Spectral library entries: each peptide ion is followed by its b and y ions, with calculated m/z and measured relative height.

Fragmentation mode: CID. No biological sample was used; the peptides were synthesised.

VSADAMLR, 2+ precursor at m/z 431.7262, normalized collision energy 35
• (175.119 : 7) = y1
• (187.108 : 26) = b2
• (258.145 : 3) = b3
• (288.203 : 9) = y2
• (303.157 : 1) = y5^2+
• (373.172 : 10) = b4
• (382.192 : 5) = y7^2+
• (419.243 : 14) = y3
• (444.209 : 3) = b5
• (490.281 : 16) = y4
• (575.249 : 2) = b6
• (605.308 : 29) = y5
• (676.345 : 100) = y6
• (688.333 : 3) = b7
• (763.377 : 32) = y7

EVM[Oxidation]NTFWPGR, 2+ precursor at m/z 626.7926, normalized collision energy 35
• (175.119 : 1) = y1
• (229.118 : 1) = b2
• (232.140 : 2) = y2
• (329.193 : 100) = y3
• (376.154 : 1) = b3
• (382.198 : 1) = y6^2+
• (439.219 : 1) = y7^2+
• (490.197 : 1) = b4
• (512.737 : 11) = y8^2+
• (515.273 : 41) = y4
• (562.271 : 1) = y9^2+
• (591.244 : 6) = b5
• (662.341 : 21) = y5
• (738.313 : 8) = b6
• (763.389 : 3) = y6
• (877.432 : 5) = y7
• (924.392 : 23) = b7
• (1021.445 : 1) = b8
• (1024.467 : 3) = y8
• (1078.466 : 1) = b9
• (1123.535 : 1) = y9

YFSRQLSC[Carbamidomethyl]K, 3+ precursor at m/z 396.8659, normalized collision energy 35
• (147.113 : 1) = y1
• (154.075 : 1) = y2^2+
• (197.591 : 1) = y3^2+
• (254.133 : 1) = y4^2+
• (277.640 : 1) = b4^2+
• (307.143 : 1) = y2
• (311.139 : 8) = b2
• (318.163 : 1) = y5^2+
• (341.669 : 1) = b5^2+
• (394.175 : 1) = y3
• (396.213 : 1) = y6^2+
• (439.729 : 100) = y7^2+
• (507.260 : 2) = y4
• (513.263 : 24) = y8^2+
• (521.742 : 1) = b8^2+
• (554.272 : 1) = b4
• (635.318 : 1) = y5
• (682.331 : 1) = b5
• (791.419 : 1) = y6
• (795.415 : 1) = b6
• (882.447 : 1) = b7

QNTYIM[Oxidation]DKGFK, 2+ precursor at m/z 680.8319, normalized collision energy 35
• (243.109 : 51) = b2
• (294.181 : 17) = y2
• (344.156 : 10) = b3
• (351.203 : 26) = y3
• (371.184 : 35) = y6^2+
• (427.726 : 11) = y7^2+
• (479.298 : 37) = y4
• (507.220 : 40) = b4
• (509.257 : 20) = y8^2+
• (534.245 : 66) = b9^2+
• (594.325 : 48) = y5
• (607.779 : 92) = b10^2+
• (620.304 : 100) = b5
• (741.360 : 17) = y6
• (767.339 : 30) = b6
• (854.444 : 21) = y7
• (882.366 : 36) = b7
• (1010.461 : 9) = b8
• (1067.483 : 13) = b9
• (1118.555 : 65) = y9
• (1214.551 : 89) = b10
• (1232.598 : 87) = y10

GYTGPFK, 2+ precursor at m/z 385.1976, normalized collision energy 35
• (147.113 : 3) = y1
• (221.092 : 36) = b2
• (224.631 : 1) = y4^2+
• (275.155 : 1) = y5^2+
• (294.181 : 1) = y2
• (322.140 : 16) = b3
• (356.687 : 3) = y6^2+
• (391.234 : 3) = y3
• (448.255 : 23) = y4
• (476.214 : 1) = b5
• (549.303 : 100) = y5
• (623.282 : 5) = b6

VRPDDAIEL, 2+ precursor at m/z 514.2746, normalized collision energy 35
• (256.177 : 5) = b2
• (261.145 : 15) = y2
• (292.145 : 1) = b5^2+
• (327.664 : 1) = b6^2+
• (353.230 : 1) = b3
• (374.229 : 2) = y3
• (384.206 : 19) = b7^2+
• (445.266 : 1) = y4
• (448.727 : 100) = b8^2+
• (468.257 : 3) = b4
• (560.293 : 1) = y5
• (583.283 : 2) = b5
• (654.321 : 11) = b6
• (767.405 : 66) = b7
• (772.372 : 6) = y7
• (896.447 : 24) = b8
• (928.473 : 1) = y8

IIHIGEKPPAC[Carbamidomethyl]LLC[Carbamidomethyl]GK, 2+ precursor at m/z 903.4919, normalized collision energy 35
• (364.165 : 23) = y3
• (364.234 : 23) = b3
• (477.249 : 14) = y4
• (477.318 : 14) = b4
• (493.295 : 1) = b9^2+
• (508.257 : 1) = y9^2+
• (534.340 : 7) = b5
• (572.304 : 1) = y10^2+
• (590.333 : 4) = y5
• (663.382 : 22) = b6
• (665.336 : 4) = y12^2+
• (665.371 : 4) = b12^2+
• (721.878 : 9) = y13^2+
• (721.913 : 9) = b13^2+
• (750.364 : 5) = y6
• (790.408 : 40) = y14^2+
• (791.477 : 41) = b7
• (801.928 : 8) = b14^2+
• (821.401 : 4) = y7
• (830.439 : 6) = b15^2+
• (846.950 : 8) = y15^2+
• (888.530 : 3) = b8
• (918.454 : 4) = y8
• (985.583 : 1) = b9
• (1015.506 : 100) = y9
• (1056.620 : 5) = b10
• (1143.601 : 22) = y10
• (1216.651 : 4) = b11
• (1272.644 : 6) = y11
• (1329.665 : 43) = y12
• (1329.735 : 43) = b12
• (1442.749 : 24) = y13
• (1442.819 : 24) = b13
• (1579.808 : 1) = y14
• (1602.849 : 1) = b14
• (1659.871 : 1) = b15

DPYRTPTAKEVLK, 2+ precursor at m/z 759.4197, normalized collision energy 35
• (260.197 : 1) = y2
• (344.224 : 1) = y6^2+
• (359.265 : 1) = y3
• (376.150 : 1) = b3
• (416.203 : 1) = b7^2+
• (443.274 : 1) = y8^2+
• (488.308 : 1) = y4
• (515.769 : 1) = b9^2+
• (532.251 : 1) = b4
• (571.848 : 2) = y10^2+
• (580.291 : 1) = b10^2+
• (616.403 : 1) = y5
• (629.825 : 2) = b11^2+
• (633.299 : 1) = b5
• (653.380 : 2) = y11^2+
• (686.367 : 2) = b12^2+
• (701.906 : 100) = y12^2+
• (730.352 : 1) = b6
• (788.488 : 1) = y7
• (831.400 : 1) = b7
• (885.540 : 1) = y8
• (902.437 : 2) = b8
• (986.588 : 1) = y9
• (1030.532 : 1) = b9
• (1142.689 : 1) = y10
• (1159.574 : 1) = b10
• (1258.643 : 1) = b11
• (1305.753 : 1) = y11
• (1371.727 : 1) = b12

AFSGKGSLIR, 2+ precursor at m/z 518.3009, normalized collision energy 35
• (175.119 : 7) = y1
• (219.113 : 10) = b2
• (246.134 : 1) = b5^2+
• (273.174 : 7) = y5^2+
• (288.203 : 5) = y2
• (306.145 : 6) = b3
• (318.161 : 1) = b7^2+
• (337.221 : 4) = y6^2+
• (363.166 : 2) = b4
• (365.732 : 9) = y7^2+
• (401.287 : 4) = y3
• (409.248 : 100) = y8^2+
• (431.245 : 1) = b9^2+
• (482.782 : 23) = y9^2+
• (488.319 : 8) = y4
• (491.261 : 5) = b5
• (545.341 : 74) = y5
• (548.283 : 2) = b6
• (635.315 : 1) = b7
• (673.436 : 11) = y6
• (730.457 : 25) = y7
• (748.399 : 2) = b8
• (817.489 : 44) = y8
• (861.483 : 8) = b9
• (964.557 : 1) = y9

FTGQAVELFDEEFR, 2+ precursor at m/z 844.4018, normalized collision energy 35
• (249.123 : 1) = b2
• (306.145 : 1) = b3
• (322.187 : 12) = y2
• (434.203 : 7) = b4
• (451.230 : 8) = y3
• (478.230 : 1) = y7^2+
• (505.241 : 8) = b5
• (580.273 : 35) = y4
• (592.285 : 1) = y9^2+
• (604.309 : 18) = b6
• (627.804 : 1) = y10^2+
• (691.833 : 2) = y11^2+
• (695.299 : 40) = y5
• (720.344 : 13) = y12^2+
• (733.352 : 11) = b7
• (770.868 : 4) = y13^2+
• (842.368 : 1) = y6
• (846.436 : 1) = b8
• (955.452 : 47) = y7
• (993.504 : 15) = b9
• (1084.495 : 100) = y8
• (1108.531 : 9) = b10
• (1183.563 : 51) = y9
• (1237.573 : 4) = b11
• (1254.600 : 32) = y10
• (1366.616 : 5) = b12
• (1382.659 : 1) = y11
• (1439.680 : 8) = y12
• (1513.685 : 3) = b13
• (1540.728 : 1) = y13

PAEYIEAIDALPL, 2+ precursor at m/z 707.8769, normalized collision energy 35
• (229.155 : 55) = y2
• (298.140 : 1) = b3
• (342.239 : 4) = y3
• (413.276 : 1) = y4
• (461.203 : 1) = b4
• (528.303 : 37) = y5
• (574.287 : 6) = b5
• (641.387 : 11) = y6
• (712.424 : 1) = y7
• (774.367 : 10) = b7
• (841.467 : 8) = y8
• (887.451 : 100) = b8
• (954.551 : 1) = y9
• (1002.478 : 3) = b9
• (1073.515 : 10) = b10
• (1117.614 : 1) = y10
• (1186.599 : 96) = b11
• (1246.656 : 1) = y11
• (1283.652 : 1) = b12